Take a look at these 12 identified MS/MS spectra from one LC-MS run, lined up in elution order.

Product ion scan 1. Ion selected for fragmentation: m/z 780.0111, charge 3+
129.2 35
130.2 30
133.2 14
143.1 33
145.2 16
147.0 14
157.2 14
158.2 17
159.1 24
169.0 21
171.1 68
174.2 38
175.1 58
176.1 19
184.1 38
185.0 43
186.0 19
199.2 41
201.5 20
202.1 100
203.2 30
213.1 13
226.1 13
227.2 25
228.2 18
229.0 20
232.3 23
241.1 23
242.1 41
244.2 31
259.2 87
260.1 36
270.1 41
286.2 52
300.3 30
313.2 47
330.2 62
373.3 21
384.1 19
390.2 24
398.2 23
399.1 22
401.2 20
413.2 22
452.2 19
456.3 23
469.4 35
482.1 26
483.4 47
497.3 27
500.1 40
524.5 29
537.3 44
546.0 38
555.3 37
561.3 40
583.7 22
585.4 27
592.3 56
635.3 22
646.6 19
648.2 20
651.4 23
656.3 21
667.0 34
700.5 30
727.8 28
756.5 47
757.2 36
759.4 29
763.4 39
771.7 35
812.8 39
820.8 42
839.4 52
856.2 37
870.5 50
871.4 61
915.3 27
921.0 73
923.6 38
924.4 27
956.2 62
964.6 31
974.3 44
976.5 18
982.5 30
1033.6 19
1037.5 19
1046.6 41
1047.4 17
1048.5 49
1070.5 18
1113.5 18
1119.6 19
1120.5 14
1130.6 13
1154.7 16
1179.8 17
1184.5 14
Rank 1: NSGAVAVVEGVGDHGC(+57.02)EYM(+15.99)TGGR
P(correct): 98%
Mods: carbamidomethylation on C16 and oxidation on M19
Cleavages seen: 13 of 22
Observed mass: 2337.011 Da
Peak labels: 145.2 is y3²⁺ | 157.2 is y1-H2O | 174.2 is a2 | 175.1 is y1 | 184.1 is b2-H2O | 202.1 is b2 | 241.1 is b3-H2O | 259.2 is b3 | 330.2 is b4 | 390.2 is y4 | 401.2 is a5 | 483.4 is b11-H2O²⁺ | 537.3 is y5 | 700.5 is y6 | 727.8 is y13²⁺ | 756.5 is y14²⁺ | 820.8 is y15²⁺ | 870.5 is y16²⁺ | 1046.6 is y9 | 1047.4 is y9 13C

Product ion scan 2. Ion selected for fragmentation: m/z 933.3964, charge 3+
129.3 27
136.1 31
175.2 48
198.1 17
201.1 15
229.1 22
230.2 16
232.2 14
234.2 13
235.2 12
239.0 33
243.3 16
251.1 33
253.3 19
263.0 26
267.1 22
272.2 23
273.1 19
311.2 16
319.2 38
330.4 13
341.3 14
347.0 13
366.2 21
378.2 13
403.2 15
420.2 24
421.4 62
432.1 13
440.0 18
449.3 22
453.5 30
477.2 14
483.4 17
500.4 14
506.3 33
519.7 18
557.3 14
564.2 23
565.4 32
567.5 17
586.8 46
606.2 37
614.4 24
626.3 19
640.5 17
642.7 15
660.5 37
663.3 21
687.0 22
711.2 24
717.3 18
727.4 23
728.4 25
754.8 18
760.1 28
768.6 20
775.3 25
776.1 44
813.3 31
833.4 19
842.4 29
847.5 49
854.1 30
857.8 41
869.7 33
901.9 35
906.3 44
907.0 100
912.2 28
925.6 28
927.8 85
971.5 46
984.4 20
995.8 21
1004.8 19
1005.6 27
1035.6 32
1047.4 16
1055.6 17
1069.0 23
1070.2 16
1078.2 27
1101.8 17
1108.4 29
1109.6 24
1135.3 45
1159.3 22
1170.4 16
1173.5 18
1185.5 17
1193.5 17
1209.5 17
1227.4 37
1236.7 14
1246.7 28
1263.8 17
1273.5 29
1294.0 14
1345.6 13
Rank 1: QSLHDFGTDFDVYTHEDSM(+15.99)HTSGR
P(correct): 99%
Mods: oxidation on M19
Cleavages seen: 12 of 23
Observed mass: 2797.167 Da
Peak labels: 136.1 is imm(Y) | 175.2 is y1 | 198.1 is b2-H2O | 232.2 is y2 | 311.2 is b3-H2O | 319.2 is y3 | 403.2 is y4-NH3 | 420.2 is y4 | 449.3 is b4-NH3 | 557.3 is y5 | 564.2 is b5-NH3 | 586.8 is y10²⁺ | 711.2 is b6-NH3 | 728.4 is b6 | 768.6 is y13²⁺ | 906.3 is y8 | 984.4 is b9-NH3 | 1004.8 is b17²⁺ | 1035.6 is y9 | 1273.5 is y11

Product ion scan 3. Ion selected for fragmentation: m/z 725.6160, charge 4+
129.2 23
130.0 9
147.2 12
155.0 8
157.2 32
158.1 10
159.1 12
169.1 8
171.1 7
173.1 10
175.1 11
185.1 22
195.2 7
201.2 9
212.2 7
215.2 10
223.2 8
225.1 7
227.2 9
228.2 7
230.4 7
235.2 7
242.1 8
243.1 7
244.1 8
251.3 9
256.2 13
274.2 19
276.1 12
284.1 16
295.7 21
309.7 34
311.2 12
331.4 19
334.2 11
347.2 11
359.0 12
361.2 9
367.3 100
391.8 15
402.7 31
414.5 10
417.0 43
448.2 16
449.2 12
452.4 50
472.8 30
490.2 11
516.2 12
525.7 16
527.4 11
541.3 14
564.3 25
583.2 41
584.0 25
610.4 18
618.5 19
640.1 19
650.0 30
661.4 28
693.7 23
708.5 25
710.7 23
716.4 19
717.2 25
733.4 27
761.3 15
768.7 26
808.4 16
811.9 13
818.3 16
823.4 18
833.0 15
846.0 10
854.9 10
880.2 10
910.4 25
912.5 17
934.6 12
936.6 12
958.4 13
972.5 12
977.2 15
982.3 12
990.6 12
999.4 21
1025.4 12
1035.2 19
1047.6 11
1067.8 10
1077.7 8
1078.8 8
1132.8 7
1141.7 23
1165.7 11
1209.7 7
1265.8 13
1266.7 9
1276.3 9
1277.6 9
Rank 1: RAVGPHDVAFDIHFAGIC(+57.02)HSDIHTVK
P(correct): 99%
Mods: carbamidomethylation on C18
Cleavages seen: 12 of 25
Observed mass: 2898.435 Da
Peak labels: 147.2 is y1 | 309.7 is b6²⁺ | 347.2 is y3 | 367.3 is b7²⁺ or b4-NH3 | 417.0 is b8²⁺ | 452.4 is b9²⁺ | 525.7 is b10²⁺ | 583.2 is b11²⁺ | 618.5 is b6 | 640.1 is b12²⁺ | 708.5 is b13²⁺ | 716.4 is b7-NH3 | 733.4 is b7 | 846.0 is b16²⁺ | 936.6 is y8 | 1141.7 is y20²⁺ | 1165.7 is b11 | 1209.7 is y10

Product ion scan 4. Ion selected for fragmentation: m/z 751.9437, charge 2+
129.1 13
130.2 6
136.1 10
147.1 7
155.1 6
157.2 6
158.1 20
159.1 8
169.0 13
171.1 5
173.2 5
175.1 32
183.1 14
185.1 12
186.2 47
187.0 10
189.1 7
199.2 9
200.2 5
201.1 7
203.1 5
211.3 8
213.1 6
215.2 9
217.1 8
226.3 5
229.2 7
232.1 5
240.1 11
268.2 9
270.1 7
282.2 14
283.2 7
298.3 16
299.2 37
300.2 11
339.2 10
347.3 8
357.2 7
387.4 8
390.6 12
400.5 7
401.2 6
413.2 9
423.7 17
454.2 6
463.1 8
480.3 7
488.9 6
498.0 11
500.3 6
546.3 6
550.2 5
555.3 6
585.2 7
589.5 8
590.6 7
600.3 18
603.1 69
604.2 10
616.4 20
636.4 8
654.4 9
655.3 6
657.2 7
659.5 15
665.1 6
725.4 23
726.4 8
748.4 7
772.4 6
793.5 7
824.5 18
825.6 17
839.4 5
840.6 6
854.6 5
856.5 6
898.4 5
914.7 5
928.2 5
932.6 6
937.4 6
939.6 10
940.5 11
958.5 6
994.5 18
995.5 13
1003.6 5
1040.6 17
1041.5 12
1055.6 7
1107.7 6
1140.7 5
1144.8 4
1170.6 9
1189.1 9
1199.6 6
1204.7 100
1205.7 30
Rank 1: NALPLGLAHGATLVR
P(correct): 99%
Mods: none
Cleavages seen: 8 of 14
Observed mass: 1501.873 Da
Peak labels: 157.2 is y1-H2O | 158.1 is a2 or y1-NH3 | 169.0 is b2-NH3 | 175.1 is y1 | 186.2 is b2 | 282.2 is b3-NH3 | 299.2 is b3 | 387.4 is y3 | 498.0 is y10²⁺ | 603.1 is y12²⁺ | 616.4 is y6 | 659.5 is y13²⁺ | 824.5 is y8 | 994.5 is y10 | 995.5 is y10 13C | 1107.7 is y11 | 1204.7 is y12 | 1205.7 is y12 13C

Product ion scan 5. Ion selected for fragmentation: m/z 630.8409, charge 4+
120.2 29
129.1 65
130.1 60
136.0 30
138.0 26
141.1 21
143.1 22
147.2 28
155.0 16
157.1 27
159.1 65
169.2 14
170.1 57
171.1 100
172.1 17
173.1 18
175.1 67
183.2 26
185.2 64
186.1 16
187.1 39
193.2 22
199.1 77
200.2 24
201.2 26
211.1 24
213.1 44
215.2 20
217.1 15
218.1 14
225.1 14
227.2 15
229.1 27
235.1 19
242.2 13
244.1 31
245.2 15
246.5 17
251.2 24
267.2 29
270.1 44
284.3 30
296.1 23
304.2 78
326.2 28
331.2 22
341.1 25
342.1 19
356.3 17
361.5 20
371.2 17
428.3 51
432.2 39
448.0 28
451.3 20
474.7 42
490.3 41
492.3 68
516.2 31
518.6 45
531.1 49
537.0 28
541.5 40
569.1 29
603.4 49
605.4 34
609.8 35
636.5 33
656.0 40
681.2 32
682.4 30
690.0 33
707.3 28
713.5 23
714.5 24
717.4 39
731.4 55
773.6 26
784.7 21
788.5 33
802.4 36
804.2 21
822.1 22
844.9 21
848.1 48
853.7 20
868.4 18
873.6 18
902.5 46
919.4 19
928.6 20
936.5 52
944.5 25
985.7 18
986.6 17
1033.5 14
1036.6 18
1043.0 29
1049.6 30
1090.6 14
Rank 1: VVAAPLDVTRPEQVTAAAQLADER
P(correct): 99%
Mods: none
Cleavages seen: 12 of 23
Observed mass: 2519.334 Da
Peak labels: 157.1 is y1-H2O | 171.1 is a2 | 175.1 is y1 | 199.1 is b2 | 242.2 is a3 | 270.1 is b3 | 304.2 is y2 | 341.1 is b4 | 490.3 is y4 | 603.4 is y5 | 731.4 is y6 | 802.4 is y7 | 873.6 is y8 | 944.5 is y9 | 985.7 is y18²⁺ | 1090.6 is y20²⁺

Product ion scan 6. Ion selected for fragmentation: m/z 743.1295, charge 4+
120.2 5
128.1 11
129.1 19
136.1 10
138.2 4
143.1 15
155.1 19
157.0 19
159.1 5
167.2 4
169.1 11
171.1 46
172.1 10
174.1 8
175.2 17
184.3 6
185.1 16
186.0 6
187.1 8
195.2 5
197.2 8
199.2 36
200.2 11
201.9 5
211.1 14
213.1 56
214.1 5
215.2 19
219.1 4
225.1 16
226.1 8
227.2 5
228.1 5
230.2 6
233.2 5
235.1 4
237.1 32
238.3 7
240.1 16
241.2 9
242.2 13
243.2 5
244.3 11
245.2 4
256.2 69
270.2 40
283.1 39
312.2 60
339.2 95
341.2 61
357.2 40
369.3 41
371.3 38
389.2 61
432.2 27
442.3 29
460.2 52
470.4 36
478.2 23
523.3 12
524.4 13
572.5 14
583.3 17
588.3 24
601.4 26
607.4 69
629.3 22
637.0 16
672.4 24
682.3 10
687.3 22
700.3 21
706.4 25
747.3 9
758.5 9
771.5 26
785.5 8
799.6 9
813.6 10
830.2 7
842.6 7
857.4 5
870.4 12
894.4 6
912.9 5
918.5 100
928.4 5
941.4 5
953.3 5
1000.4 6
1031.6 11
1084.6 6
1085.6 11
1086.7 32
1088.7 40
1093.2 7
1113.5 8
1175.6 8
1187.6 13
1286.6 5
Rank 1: EILGEDKWIVSEQAVAVGGDDADQLRR
P(correct): 98%
Mods: none
Cleavages seen: 9 of 26
Observed mass: 2968.489 Da
Peak labels: 157.0 is y1-H2O | 159.1 is imm(W) | 175.2 is y1 | 215.2 is a2 | 225.1 is b2-H2O | 523.3 is y9²⁺ | 524.4 is y15³⁺ or b5-H2O | 572.5 is y4 | 601.4 is y11²⁺ | 629.3 is a6 or y18³⁺ | 637.0 is y12²⁺ | 687.3 is y5 | 700.3 is b12²⁺ | 758.5 is y6 | 785.5 is b7 | 1093.2 is y20²⁺

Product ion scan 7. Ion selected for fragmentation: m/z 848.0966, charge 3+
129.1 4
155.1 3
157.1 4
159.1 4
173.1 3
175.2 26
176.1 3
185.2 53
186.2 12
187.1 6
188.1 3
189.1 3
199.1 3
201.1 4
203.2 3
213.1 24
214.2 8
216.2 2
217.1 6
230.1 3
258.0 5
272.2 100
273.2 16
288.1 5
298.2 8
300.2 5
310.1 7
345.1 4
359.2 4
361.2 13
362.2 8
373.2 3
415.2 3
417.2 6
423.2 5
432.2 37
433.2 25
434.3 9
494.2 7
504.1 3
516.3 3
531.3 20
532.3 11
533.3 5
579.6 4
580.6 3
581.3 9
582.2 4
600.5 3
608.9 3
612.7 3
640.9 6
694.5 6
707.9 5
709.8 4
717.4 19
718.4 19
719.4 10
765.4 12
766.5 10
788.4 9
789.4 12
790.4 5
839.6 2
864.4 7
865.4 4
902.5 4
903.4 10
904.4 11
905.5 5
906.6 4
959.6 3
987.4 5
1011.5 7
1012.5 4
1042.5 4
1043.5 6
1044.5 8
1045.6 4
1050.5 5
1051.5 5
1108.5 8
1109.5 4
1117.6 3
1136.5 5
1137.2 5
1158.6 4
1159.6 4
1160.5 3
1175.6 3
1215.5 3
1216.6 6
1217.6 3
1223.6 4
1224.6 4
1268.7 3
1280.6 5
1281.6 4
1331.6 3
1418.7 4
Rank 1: DTVTGEESKLDVTGVFVAIGHDPR
P(correct): 90%
Mods: none
Cleavages seen: 11 of 23
Observed mass: 2541.268 Da
Peak labels: 175.2 is y1 | 189.1 is a2 | 199.1 is b2-H2O | 217.1 is b2 | 272.2 is y2 | 288.1 is a3 | 298.2 is b3-H2O | 417.2 is b4 | 581.3 is y5 | 582.2 is y5 13C | 694.5 is y6 | 765.4 is y7 | 789.4 is y15-H2O²⁺ | 864.4 is y8 | 865.4 is y8 13C | 1011.5 is y9 | 1012.5 is y9 13C | 1043.5 is b10-NH3 | 1175.6 is b11 | 1268.7 is y12

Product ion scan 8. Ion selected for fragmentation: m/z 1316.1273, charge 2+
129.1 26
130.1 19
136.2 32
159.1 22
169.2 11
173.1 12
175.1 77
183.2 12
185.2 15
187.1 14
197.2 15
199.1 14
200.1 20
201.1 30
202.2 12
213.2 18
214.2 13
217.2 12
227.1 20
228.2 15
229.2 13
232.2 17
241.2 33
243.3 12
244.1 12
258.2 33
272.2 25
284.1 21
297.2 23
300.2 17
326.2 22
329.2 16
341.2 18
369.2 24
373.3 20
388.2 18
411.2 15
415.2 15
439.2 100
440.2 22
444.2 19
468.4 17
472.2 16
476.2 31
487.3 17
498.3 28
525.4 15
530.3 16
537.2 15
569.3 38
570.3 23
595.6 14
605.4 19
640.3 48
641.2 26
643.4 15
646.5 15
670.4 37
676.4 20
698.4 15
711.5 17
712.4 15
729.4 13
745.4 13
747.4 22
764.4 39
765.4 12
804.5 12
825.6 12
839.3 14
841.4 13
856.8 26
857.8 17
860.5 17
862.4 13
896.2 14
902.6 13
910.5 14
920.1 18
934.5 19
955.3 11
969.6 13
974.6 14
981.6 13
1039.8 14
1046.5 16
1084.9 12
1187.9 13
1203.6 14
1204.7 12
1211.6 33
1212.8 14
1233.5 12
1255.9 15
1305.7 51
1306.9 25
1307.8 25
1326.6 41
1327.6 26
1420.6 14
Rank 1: TRWPEPETVDDWGQGIPLDYTR
P(correct): 99%
Mods: none
Cleavages seen: 9 of 21
Observed mass: 2630.240 Da
Peak labels: 136.2 is imm(Y) | 159.1 is imm(W) | 175.1 is y1 | 241.2 is b2-NH3 | 258.2 is b2 | 439.2 is y3 | 440.2 is y3 13C | 444.2 is b3 | 537.2 is y4-NH3 | 670.4 is b5 | 747.4 is y6-NH3 | 764.4 is y6 | 765.4 is y6 13C | 934.5 is y8 | 969.6 is a8 | 981.6 is y17²⁺ | 1211.6 is b10 | 1212.8 is b10 13C | 1305.7 is y11 | 1306.9 is y11 13C | 1326.6 is b11 | 1327.6 is b11 13C | 1420.6 is y12

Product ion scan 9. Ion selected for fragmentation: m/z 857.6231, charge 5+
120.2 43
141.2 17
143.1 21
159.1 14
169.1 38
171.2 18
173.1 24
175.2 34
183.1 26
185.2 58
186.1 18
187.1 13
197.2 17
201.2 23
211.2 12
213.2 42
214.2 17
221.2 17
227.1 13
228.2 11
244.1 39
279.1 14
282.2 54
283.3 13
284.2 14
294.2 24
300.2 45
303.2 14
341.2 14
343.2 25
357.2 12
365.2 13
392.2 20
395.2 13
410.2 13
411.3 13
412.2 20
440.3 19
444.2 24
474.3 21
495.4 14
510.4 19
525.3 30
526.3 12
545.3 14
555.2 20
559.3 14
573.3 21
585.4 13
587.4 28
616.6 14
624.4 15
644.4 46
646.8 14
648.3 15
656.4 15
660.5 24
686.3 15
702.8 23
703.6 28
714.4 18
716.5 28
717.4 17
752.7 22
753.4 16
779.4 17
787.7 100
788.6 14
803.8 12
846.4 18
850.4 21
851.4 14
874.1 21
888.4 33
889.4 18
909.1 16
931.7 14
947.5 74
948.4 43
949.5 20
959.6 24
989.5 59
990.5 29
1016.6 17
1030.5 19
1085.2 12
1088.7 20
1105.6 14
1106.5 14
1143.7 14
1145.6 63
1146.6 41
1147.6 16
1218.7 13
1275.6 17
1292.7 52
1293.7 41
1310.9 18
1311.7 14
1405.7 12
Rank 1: AVQDYHPAHWNLATAADLGHPGLIAPLTFTSAPAMAC(+57.02)NQR
P(correct): 98%
Mods: carbamidomethylation on C37
Cleavages seen: 17 of 39
Observed mass: 4283.079 Da
Peak labels: 120.2 is imm(F) | 143.1 is a2 | 159.1 is imm(W) | 171.2 is b2 | 175.2 is y1 | 282.2 is b3-NH3 | 303.2 is y2 | 474.3 is y8²⁺ | 510.4 is b9²⁺ | 559.3 is b5-H2O or y4-H2O | 648.3 is y5 | 660.5 is b11²⁺ | 714.4 is b6 | 752.7 is b13²⁺ | 779.4 is y6 | 850.4 is y7 | 851.4 is y7 13C | 931.7 is b17²⁺ | 947.5 is y8 | 948.4 is y8 13C | 989.5 is y29³⁺ | 1016.6 is b19²⁺ | 1085.2 is b20²⁺ | 1105.6 is y10 | 1145.6 is b33³⁺ | 1218.7 is b23²⁺ | 1310.9 is b25²⁺

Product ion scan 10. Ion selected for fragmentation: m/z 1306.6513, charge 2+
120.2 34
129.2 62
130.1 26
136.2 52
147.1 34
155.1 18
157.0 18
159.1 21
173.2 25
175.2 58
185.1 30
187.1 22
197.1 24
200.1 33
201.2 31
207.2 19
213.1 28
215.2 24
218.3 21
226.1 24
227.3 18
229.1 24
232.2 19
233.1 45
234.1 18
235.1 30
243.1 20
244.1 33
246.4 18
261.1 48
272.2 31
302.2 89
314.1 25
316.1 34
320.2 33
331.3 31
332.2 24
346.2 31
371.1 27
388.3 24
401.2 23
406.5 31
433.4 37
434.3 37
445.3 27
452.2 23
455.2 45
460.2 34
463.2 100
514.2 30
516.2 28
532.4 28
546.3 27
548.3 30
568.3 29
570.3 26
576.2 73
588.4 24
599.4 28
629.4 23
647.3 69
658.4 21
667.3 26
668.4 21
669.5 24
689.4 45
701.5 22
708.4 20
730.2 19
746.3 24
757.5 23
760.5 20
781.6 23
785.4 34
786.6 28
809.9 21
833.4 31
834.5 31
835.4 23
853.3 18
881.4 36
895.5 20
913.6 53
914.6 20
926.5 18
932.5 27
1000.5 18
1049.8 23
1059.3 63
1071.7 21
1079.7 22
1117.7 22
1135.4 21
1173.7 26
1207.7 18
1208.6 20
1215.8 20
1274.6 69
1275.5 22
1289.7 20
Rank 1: AYAPYSDLIWMETGTPDLELAKK
P(correct): 90%
Mods: none
Cleavages seen: 8 of 22
Observed mass: 2611.288 Da
Peak labels: 129.2 is y1-H2O | 136.2 is imm(Y) | 147.1 is y1 | 159.1 is imm(W) | 207.2 is a2 | 235.1 is b2 | 346.2 is y3 | 548.3 is b5-H2O | 570.3 is y5-H2O | 588.4 is y5 | 701.5 is y6 | 881.4 is b8 | 895.5 is y8-H2O | 913.6 is y8 | 914.6 is y8 13C | 1071.7 is y10

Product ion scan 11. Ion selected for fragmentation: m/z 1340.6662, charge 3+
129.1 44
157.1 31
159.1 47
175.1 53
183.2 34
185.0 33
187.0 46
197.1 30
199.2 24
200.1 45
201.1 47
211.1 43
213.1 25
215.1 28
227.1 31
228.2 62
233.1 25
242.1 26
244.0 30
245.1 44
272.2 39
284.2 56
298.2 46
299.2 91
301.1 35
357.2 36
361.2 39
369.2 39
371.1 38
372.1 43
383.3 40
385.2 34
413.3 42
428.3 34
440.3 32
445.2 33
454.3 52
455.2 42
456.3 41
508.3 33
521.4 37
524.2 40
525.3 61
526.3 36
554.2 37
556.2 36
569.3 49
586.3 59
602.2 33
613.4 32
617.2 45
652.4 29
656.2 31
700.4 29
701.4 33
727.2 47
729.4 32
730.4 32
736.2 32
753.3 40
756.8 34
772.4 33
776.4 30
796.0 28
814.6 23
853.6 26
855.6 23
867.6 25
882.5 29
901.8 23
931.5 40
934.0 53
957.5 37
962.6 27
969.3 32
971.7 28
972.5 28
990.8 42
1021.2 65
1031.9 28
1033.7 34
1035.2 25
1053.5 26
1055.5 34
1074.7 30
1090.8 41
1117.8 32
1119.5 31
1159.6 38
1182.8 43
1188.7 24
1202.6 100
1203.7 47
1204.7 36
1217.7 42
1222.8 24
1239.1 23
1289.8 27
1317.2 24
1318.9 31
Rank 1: NVGHLMTNDAIVDADGNEIPEGIQDALFTSLIAMHGLK
P(correct): 90%
Mods: none
Cleavages seen: 12 of 37
Observed mass: 4018.977 Da
Peak labels: 129.1 is y1-H2O | 197.1 is b2-NH3 | 242.1 is y2-H2O | 454.3 is y4 | 521.4 is b5 | 652.4 is b6 | 656.2 is y6 | 753.3 is b7 | 867.6 is b8 | 882.5 is y8 | 934.0 is b18²⁺ | 969.3 is y9 | 990.8 is b19²⁺ | 1021.2 is y19²⁺ | 1053.5 is b10 or y10-NH3 | 1188.7 is b23²⁺ | 1217.7 is y11

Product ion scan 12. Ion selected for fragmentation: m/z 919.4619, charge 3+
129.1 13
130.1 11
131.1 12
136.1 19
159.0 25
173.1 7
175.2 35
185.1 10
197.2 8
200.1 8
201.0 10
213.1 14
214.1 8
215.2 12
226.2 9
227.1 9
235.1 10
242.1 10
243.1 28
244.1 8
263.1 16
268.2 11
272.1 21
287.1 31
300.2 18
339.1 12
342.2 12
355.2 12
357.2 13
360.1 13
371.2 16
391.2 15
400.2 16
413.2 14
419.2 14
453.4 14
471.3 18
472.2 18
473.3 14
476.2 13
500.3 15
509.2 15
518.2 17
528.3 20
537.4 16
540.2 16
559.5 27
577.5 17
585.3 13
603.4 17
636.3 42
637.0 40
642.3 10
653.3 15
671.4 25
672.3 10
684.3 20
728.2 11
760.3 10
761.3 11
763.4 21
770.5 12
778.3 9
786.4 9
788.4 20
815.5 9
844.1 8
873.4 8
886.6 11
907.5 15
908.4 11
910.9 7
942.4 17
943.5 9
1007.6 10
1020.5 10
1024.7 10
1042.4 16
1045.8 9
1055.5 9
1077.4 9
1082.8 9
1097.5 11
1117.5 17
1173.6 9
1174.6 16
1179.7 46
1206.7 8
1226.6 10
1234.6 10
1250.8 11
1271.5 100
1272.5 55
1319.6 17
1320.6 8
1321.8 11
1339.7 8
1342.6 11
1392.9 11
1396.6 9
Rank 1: SAQLASMVATLVLEAPGPQEWTWDR
P(correct): 99%
Mods: none
Cleavages seen: 12 of 24
Observed mass: 2755.364 Da
Peak labels: 131.1 is a2 | 175.2 is y1 | 287.1 is b3 | 400.2 is b4 | 471.3 is b5 | 476.2 is y3 | 636.3 is y10²⁺ | 671.4 is b7-H2O | 672.3 is b7-H2O 13C | 763.4 is y5 | 788.4 is b8 | 1020.5 is y7 | 1055.5 is b11-H2O | 1117.5 is y8 | 1174.6 is y9 | 1271.5 is y10 | 1272.5 is y10 13C | 1342.6 is y11

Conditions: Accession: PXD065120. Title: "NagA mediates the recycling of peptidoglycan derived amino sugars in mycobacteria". This one is from Mycolicibacterium smegmatis. Sample details: material: whole cells; medium: Middlebrook 7H9; time: mid-exponential phase (OD600 0.8); genotype: wild type. Digested with trypsin. The data come from Orbitrap Fusion. The fragment scans are low resolution (about ±0.5 m/z).